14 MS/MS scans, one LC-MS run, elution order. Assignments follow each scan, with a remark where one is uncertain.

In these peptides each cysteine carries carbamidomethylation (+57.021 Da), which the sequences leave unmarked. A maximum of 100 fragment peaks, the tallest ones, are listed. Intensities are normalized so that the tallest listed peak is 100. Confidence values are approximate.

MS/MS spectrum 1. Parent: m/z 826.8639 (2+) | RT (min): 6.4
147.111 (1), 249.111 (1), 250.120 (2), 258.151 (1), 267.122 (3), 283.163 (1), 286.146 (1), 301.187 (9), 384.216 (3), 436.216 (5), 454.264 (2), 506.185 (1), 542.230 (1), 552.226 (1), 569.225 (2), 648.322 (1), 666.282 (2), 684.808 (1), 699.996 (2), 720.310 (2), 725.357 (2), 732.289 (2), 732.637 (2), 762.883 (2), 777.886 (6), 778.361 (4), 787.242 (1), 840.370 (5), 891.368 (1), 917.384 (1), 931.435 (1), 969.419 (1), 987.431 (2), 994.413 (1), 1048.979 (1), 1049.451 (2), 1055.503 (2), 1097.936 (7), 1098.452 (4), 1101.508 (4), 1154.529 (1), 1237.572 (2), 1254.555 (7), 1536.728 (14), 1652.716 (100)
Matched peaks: {"147.111": "y1 +K", "301.187": "y3 +PG", "569.225": "y5 +ST[Phospho]", "666.282": "y6 +P", "725.357": "b7", "840.370": "b8 +D", "987.431": "b9 +F", "384.216": "y4-H3PO4", "969.419": "b9-H2O", "1254.555": "b12-H3PO4", "777.886": "prec-H3PO4^2", "1652.716": "prec"}
Call: PPSTVQDDFPST[Phospho]PGK 0.75; PPSTVQDDFPS[Phospho]TPGK 0.15
The fragments leave the site open.

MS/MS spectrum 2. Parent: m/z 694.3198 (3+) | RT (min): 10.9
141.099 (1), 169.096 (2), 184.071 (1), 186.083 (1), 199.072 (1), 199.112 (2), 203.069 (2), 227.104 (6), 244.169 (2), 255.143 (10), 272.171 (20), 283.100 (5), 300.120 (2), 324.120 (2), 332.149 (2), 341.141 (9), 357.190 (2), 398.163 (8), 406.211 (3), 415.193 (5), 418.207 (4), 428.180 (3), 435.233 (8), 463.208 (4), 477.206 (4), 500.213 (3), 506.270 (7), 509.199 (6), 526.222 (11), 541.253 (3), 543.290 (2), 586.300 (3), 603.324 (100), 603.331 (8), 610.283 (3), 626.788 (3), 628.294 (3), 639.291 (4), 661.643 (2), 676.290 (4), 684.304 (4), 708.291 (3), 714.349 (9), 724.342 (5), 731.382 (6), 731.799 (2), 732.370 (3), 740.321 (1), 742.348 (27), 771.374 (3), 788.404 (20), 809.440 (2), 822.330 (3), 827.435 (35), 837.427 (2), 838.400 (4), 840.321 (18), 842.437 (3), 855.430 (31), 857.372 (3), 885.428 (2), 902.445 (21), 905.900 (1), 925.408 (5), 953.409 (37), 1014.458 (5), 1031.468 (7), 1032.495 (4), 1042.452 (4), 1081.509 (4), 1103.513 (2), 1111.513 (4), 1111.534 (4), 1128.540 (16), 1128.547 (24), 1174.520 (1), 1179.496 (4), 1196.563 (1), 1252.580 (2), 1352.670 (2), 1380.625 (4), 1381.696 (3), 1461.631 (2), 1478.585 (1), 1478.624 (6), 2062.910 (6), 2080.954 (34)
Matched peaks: {"272.171": "y2 +PR", "435.233": "y3 +Y", "506.270": "y4 +A", "603.324": "y5 +P", "731.382": "y6 +Q", "788.404": "y7 +G", "902.445": "y8 +N", "1128.540": "y10 +PE", "840.321": "b7", "953.409": "b8 +L", "477.206": "b8^2", "1179.496": "b10 +PE", "1478.624": "b13 +NGQ", "255.143": "y2-NH3", "418.207": "y3-NH3", "586.300": "y5-NH3", "714.349": "y6-NH3", "771.374": "y7-NH3", "1014.458": "y9-NH3", "1111.513": "y10-NH3", "742.348": "b7-H3PO4", "855.430": "b8-H3PO4", "1252.580": "b12-H3PO4", "925.408": "a8", "169.096": "internal PA", "227.104": "internal PE", "398.163": "internal PENG", "526.222": "internal PENGQ"}
Call: SDS[Phospho]RLSNLPENGQPAYPR 0.50; S[Phospho]DSRLSNLPENGQPAYPR 0.30; SDSRLS[Phospho]NLPENGQPAYPR 0.15
The fragments leave the site open.

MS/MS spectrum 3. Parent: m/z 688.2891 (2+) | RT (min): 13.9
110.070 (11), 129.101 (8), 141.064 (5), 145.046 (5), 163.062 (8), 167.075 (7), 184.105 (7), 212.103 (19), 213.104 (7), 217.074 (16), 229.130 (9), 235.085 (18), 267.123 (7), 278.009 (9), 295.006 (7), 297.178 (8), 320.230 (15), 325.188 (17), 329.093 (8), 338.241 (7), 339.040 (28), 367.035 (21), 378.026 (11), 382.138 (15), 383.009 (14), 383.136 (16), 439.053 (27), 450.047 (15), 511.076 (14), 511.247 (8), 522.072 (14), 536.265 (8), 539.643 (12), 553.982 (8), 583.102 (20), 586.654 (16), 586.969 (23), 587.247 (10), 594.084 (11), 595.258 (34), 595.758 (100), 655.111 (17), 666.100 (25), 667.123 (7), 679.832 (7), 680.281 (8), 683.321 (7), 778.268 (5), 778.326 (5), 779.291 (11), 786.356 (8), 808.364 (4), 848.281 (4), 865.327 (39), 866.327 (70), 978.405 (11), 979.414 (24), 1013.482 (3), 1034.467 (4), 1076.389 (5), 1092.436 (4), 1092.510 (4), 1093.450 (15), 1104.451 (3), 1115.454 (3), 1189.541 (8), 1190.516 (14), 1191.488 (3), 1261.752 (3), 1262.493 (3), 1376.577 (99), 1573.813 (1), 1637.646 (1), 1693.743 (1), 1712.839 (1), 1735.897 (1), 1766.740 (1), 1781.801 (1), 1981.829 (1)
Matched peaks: {"865.327": "y6", "978.405": "y7 +I", "1092.436": "y8 +N", "595.258": "y9^2 +P", "511.247": "b5", "848.281": "y6-NH3"}
Call: GEPNISY[Phospho]ICSR 0.80; GEPNISYICS[Phospho]R 0.05
The fragments leave the site open.

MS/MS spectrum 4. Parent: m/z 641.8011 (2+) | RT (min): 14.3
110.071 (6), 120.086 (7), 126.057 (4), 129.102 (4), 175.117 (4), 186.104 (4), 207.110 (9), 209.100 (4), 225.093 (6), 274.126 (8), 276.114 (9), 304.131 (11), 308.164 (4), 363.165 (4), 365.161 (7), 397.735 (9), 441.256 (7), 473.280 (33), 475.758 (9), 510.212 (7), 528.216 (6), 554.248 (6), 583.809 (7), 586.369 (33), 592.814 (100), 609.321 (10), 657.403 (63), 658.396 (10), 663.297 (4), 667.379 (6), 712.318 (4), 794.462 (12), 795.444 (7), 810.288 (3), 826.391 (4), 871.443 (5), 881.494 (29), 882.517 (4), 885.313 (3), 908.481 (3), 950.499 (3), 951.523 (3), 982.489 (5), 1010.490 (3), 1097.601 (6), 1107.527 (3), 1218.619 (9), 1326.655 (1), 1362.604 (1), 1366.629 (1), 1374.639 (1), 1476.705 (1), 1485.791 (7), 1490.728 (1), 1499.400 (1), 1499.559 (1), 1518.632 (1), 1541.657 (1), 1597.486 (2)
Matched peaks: {"175.117": "y1 +R", "473.280": "y4 +GQL", "586.369": "y5 +L", "657.403": "y6 +A", "794.462": "y7 +H", "397.735": "y7^2", "881.494": "y8 +S", "441.256": "y8^2", "950.499": "y9-H3PO4", "475.758": "y9-H3PO4^2", "1097.601": "y10-H3PO4", "304.131": "b3-H3PO4", "528.216": "b5-H3PO4", "1010.490": "b10-H3PO4", "207.110": "a2", "592.814": "prec-H3PO4^2", "110.071": "imm H"}
Call: SFS[Phospho]SHALGQLR 0.80; S[Phospho]FSSHALGQLR 0.20
The fragments leave the site open.

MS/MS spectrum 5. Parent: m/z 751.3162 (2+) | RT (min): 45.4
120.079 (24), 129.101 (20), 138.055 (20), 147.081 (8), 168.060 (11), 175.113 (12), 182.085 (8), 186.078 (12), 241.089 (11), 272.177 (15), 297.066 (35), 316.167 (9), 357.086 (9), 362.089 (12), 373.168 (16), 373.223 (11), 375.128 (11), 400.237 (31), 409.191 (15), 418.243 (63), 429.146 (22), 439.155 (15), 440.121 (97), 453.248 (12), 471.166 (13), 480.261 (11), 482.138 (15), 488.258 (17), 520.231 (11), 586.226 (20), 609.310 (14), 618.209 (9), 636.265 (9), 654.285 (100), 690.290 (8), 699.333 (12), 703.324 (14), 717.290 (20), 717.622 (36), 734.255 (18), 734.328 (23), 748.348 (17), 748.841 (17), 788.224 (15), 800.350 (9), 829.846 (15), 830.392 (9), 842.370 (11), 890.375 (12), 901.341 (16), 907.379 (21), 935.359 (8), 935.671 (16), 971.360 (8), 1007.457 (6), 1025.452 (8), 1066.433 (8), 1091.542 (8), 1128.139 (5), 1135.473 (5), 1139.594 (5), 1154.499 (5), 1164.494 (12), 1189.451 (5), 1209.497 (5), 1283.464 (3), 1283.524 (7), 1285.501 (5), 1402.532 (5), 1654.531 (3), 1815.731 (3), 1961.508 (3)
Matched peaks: no ion series assigned
Call: no confident match

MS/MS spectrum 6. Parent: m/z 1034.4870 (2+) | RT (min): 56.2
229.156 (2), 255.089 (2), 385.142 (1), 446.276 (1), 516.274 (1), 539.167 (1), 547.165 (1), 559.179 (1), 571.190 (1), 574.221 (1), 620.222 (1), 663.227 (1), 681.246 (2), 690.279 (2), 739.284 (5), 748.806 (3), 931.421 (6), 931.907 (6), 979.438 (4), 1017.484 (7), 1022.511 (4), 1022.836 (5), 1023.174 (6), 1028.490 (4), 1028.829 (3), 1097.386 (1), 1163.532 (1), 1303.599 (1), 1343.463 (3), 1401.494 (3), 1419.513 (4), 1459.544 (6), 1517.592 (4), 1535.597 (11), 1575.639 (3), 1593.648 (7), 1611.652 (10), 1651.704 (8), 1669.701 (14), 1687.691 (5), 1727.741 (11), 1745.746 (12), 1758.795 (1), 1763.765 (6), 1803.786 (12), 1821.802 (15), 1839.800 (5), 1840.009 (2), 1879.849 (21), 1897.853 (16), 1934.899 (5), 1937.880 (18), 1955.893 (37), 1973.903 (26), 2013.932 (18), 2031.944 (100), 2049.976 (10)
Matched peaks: no ion series assigned
Call: unidentified

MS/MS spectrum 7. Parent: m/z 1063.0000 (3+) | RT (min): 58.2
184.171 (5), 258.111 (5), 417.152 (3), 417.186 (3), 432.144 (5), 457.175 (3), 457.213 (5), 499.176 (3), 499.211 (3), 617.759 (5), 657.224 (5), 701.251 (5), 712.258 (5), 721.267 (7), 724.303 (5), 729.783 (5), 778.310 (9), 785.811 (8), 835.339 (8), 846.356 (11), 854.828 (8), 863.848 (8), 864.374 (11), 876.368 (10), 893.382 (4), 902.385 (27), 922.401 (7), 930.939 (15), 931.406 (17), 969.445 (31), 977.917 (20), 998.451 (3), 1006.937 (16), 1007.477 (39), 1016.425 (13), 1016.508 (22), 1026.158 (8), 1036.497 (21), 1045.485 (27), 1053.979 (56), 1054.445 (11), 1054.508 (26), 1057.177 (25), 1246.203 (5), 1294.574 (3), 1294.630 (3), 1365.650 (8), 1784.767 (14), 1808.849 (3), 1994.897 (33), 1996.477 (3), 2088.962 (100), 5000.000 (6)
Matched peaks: no ion series assigned
Call: not identified

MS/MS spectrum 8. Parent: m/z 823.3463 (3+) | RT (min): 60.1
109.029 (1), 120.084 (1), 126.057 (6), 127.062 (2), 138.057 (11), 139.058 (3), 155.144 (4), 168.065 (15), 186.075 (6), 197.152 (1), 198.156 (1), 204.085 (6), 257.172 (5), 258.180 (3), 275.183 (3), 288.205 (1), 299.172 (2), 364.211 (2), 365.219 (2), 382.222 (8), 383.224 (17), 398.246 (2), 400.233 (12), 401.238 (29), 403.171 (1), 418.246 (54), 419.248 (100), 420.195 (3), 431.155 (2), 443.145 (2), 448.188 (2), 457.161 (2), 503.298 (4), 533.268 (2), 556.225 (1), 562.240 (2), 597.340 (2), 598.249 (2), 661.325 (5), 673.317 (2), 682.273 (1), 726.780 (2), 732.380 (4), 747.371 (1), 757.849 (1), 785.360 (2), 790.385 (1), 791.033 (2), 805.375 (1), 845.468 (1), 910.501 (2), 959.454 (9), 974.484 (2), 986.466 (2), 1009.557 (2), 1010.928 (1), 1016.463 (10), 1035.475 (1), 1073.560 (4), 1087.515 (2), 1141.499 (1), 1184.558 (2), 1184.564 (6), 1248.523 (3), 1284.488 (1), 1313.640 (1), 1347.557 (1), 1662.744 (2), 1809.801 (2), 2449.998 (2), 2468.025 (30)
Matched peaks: {"503.298": "y4", "747.371": "y6 +ED", "959.454": "y8 +PD", "1016.463": "y9 +G", "1087.515": "y10 +A", "1184.558": "y11 +P", "1010.928": "y18^2", "1141.499": "y21^2 +GGF", "448.188": "b5", "1284.488": "b12", "726.780": "b14^2 +PA", "1662.744": "y16-H3PO4", "1809.801": "y17-H3PO4", "1035.475": "y19-H3PO4^2", "682.273": "b13-H2O^2", "2468.025": "prec", "120.084": "imm F"}
Call: ADGGFIM[Oxidation]SAS[Phospho]HNPAGPDEDWGIK 0.55; ADGGFIM[Oxidation]S[Phospho]ASHNPAGPDEDWGIK 0.35
The fragments leave the site open.

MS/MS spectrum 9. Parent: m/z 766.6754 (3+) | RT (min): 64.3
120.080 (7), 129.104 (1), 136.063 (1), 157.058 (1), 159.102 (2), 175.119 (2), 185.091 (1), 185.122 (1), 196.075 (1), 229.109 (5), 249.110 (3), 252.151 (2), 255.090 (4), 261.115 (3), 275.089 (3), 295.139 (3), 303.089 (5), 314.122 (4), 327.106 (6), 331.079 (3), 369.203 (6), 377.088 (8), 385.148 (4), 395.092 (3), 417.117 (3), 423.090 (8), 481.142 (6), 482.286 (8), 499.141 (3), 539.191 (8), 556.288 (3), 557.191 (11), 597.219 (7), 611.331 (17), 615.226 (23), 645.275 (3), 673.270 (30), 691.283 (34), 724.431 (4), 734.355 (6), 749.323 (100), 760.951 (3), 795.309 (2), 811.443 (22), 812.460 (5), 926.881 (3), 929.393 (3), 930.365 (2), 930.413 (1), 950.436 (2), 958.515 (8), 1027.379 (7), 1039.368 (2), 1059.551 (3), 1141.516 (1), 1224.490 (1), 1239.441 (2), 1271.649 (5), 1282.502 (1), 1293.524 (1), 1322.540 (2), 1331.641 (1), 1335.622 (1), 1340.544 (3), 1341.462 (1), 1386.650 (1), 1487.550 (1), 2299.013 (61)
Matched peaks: {"175.119": "y1 +R", "369.203": "y3 +GH", "482.286": "y4 +L", "611.331": "y5 +E", "811.443": "y7 +SI", "958.515": "y8 +F", "1059.551": "y9 +T", "1271.649": "y11 +PD", "1386.650": "y12 +D", "1027.379": "b8", "1239.441": "b10 +PD", "1487.550": "b12 +TF", "929.393": "b8-H3PO4", "120.080": "imm F"}
Call: VSDS[Phospho]WKEDPDTFSIELGHR 0.50; VS[Phospho]DSWKEDPDTFSIELGHR 0.45
The fragments leave the site open.

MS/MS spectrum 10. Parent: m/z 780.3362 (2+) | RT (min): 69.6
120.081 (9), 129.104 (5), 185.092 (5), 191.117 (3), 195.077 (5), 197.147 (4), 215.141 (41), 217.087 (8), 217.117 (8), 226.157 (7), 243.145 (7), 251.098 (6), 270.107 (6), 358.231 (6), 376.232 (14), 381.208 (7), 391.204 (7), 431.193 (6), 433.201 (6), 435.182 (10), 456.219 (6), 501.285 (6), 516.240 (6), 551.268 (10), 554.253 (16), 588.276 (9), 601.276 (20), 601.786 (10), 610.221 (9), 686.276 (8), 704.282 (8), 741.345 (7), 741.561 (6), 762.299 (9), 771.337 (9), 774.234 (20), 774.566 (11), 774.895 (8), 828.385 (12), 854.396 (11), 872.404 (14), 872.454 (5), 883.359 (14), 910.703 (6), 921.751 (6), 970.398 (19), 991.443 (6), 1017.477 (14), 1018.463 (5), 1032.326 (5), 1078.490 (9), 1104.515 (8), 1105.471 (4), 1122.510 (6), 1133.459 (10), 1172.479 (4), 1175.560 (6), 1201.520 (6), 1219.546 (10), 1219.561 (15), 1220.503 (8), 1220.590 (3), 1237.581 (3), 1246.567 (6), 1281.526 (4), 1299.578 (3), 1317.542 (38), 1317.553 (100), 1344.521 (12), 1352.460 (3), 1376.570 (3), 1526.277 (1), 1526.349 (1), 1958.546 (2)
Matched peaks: {"381.208": "y3 +FSK", "883.359": "y7", "970.398": "y8 +S", "1133.459": "y9 +Y", "1220.503": "y10 +S", "1317.542": "y11 +P", "129.104": "y1-H2O", "217.117": "y2-NH3", "872.404": "y8-H3PO4", "1122.510": "y10-H3PO4", "1219.561": "y11-H3PO4", "215.141": "a2", "771.337": "prec-H2O^2", "120.081": "imm F"}
Call: EIPSYSSFTS[Phospho]FSK 0.30; EIPSYSS[Phospho]FTSFSK 0.30; EIPSYSSFT[Phospho]SFSK 0.20; EIPSYSSFTSFS[Phospho]K 0.15
The fragments leave the site open.

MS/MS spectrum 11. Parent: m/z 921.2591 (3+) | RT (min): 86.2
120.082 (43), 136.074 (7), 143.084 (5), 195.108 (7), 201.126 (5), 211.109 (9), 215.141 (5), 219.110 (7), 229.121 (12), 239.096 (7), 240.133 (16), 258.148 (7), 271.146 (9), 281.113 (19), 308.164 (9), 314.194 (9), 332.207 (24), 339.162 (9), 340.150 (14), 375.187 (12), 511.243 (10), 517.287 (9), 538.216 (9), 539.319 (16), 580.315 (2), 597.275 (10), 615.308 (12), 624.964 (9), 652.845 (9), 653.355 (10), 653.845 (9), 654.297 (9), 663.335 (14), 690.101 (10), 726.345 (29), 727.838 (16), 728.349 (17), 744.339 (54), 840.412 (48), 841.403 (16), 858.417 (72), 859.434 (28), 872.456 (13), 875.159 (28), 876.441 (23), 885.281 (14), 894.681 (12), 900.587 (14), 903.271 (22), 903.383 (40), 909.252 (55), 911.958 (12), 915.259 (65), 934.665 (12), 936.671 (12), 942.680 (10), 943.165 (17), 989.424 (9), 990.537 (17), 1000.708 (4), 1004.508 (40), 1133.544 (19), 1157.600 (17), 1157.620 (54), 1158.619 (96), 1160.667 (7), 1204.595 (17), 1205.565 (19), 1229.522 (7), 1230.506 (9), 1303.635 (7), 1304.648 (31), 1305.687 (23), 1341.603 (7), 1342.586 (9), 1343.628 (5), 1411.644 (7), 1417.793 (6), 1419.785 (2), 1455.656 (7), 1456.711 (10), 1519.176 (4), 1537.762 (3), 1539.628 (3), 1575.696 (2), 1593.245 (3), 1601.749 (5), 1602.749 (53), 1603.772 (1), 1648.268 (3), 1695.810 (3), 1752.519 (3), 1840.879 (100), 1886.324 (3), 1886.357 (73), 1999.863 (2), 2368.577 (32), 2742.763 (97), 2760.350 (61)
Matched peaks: no ion series assigned
Call: not identified

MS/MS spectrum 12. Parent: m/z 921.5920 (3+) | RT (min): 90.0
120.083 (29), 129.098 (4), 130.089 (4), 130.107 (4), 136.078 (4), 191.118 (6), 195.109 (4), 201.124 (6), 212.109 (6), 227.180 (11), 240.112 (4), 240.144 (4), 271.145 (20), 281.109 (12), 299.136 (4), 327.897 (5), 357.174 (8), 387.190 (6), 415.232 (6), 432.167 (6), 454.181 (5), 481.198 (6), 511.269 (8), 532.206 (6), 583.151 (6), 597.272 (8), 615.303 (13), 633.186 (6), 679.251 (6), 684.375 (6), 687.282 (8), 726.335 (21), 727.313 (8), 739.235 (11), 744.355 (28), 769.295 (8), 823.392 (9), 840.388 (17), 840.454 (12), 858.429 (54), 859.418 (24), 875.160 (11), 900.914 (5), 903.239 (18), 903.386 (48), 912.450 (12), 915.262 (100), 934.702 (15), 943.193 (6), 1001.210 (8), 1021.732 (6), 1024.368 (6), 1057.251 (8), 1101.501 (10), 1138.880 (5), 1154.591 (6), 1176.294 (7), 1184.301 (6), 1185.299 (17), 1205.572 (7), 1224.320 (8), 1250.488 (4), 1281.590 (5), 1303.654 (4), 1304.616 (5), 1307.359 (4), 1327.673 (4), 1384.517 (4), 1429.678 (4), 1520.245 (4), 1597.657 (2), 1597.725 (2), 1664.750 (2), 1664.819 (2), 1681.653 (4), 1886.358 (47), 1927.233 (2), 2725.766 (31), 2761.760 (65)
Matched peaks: no ion series assigned
Call: none found

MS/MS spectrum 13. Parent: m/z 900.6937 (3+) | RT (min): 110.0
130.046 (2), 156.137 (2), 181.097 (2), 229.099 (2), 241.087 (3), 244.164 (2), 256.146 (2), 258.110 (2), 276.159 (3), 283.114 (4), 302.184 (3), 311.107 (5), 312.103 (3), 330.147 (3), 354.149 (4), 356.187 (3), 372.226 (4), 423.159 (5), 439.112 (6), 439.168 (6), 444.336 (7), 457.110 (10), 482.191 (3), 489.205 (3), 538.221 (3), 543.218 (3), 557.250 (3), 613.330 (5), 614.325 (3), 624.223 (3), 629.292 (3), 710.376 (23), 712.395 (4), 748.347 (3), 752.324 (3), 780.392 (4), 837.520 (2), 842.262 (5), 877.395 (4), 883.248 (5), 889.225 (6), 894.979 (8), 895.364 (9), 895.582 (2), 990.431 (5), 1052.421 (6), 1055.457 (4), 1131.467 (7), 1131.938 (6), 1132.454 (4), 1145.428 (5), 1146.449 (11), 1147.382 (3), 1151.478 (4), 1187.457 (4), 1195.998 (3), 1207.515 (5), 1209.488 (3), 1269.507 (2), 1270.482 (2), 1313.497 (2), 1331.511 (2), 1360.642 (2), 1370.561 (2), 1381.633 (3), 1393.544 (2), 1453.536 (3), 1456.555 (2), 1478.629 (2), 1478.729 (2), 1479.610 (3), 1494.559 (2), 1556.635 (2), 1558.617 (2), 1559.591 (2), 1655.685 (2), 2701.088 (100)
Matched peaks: no ion series assigned
Call: unidentified

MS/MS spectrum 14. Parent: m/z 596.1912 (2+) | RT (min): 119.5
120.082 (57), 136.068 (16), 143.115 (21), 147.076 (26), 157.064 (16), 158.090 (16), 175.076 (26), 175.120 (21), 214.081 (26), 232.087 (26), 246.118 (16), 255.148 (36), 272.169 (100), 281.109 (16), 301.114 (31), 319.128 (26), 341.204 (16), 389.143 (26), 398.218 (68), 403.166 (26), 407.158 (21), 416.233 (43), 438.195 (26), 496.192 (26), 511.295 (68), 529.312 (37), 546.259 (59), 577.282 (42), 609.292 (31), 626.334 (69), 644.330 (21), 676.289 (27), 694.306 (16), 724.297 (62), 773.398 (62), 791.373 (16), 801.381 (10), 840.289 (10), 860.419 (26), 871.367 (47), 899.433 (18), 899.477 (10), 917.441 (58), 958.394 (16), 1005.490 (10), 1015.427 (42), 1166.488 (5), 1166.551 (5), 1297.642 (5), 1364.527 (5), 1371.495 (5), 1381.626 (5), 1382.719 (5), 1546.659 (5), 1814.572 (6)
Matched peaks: no ion series assigned
Call: no reliable match

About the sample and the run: The study looks for phosphoproteins that act downstream of SnRK2 protein kinases in abscisic acid (ABA) signalling in the moss Physcomitrella patens. Phosphoproteomes of a SnRK2 quadruple knockout mutant were measured by label-free LC-MS/MS, presumably alongside wild type. Experimental condition: organism: Physcomitrella patens. The digest was prepared with trypsin. Instrument | TripleTOF 5600.